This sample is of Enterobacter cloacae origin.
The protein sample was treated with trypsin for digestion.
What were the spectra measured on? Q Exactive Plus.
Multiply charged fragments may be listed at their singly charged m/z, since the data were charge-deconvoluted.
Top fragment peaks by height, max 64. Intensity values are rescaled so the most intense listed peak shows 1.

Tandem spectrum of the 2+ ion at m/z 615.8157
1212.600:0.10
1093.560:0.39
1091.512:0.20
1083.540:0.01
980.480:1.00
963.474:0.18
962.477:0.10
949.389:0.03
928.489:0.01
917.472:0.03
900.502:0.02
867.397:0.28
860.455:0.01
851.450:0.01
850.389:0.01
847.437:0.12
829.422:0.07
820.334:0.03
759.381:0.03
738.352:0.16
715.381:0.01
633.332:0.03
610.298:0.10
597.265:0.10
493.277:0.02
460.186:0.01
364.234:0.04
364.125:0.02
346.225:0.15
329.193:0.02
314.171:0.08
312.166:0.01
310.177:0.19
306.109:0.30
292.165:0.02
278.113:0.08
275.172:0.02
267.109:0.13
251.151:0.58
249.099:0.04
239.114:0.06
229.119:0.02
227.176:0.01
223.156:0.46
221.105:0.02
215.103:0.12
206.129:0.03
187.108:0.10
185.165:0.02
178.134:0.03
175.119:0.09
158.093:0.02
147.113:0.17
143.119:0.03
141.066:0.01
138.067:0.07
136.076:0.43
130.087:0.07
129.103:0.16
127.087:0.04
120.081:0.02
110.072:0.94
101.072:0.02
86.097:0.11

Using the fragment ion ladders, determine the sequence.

The uncharged mass of the precursor at m/z 615.8157 (2+) is 1229.617 Da.

y series from the C-terminal end, starting value H2O + H+ (19.018):
y1 175.119: +156.101 = R
y? 610.298: +435.179 = a gap, left open
y? 738.352: +128.054 = Q
y? 867.397: +129.045 = E
y? 980.480: +113.083 = L/I
y? 1093.560: +113.080 = L/I
Spacing between the final y ion and MH+: 137.06 = H

b series, reading in from the N-terminus, initial value a proton (1.007):
b2 251.151: +250.144 = a gap consistent with H + L/I
b3 364.234: +113.083 = L/I
b4 493.277: +129.043 = E

Together the steps give HLLEQ[435.179]R, with each open stretch written as its mass. L = Leu or Ile.

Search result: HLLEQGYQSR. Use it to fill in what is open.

435.179 = GYQS (calculated 435.175)
Whole peptide: calculated 1229.615 Da, measured 1229.617.

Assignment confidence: high, 99%
Fragment annotation:
  86.097 L/I immonium
  101.072 Q immonium
  110.072 H immonium
  136.076 Y immonium
  158.093 y1-NH3
  175.119 y1
  223.156 a2
  227.176 int(LL)
  251.151 b2
  346.225 b3-H2O
  364.234 b3
  493.277 b4
  610.298 y5
  738.352 y6
  867.397 y7
  962.477 y8-H2O
  980.480 y8
  1093.560 y9